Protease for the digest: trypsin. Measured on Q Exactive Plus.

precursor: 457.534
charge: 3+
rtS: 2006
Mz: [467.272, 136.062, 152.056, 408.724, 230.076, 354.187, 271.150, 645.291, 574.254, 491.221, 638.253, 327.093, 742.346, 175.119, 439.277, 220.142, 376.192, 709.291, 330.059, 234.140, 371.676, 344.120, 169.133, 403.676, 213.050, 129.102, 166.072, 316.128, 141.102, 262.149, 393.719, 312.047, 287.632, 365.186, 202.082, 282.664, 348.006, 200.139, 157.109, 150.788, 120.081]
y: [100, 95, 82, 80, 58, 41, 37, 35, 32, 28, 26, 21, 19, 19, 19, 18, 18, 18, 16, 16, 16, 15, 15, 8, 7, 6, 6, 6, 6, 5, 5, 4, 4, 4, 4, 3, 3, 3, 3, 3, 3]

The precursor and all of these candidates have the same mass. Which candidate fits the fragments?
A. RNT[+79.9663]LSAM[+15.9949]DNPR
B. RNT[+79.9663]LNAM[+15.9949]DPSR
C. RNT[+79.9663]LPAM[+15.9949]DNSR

Which one? C, RNT[+79.9663]LPAM[+15.9949]DNSR. b and y ion matches: 3 for A, 4 for B and 8 for C.

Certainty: confident
Matched peaks: 157.109 (y1-H2O), 175.119 (y1), 234.140 (b4-H3PO4^2), 262.149 (y2), 271.150 (b2), 282.664 (b5-H3PO4^2), 316.128 (internal-PAM[+15.9949]), 354.187 (b3-H3PO4), 371.676 (y7-CH4SO^2), 376.192 (y3), 403.676 (y7^2), 467.272 (b4-H3PO4), 491.221 (y4), 574.254 (y5-CH4SO), 638.253 (y5), 645.291 (y6-CH4SO), 709.291 (y6), 742.346 (y7-CH4SO)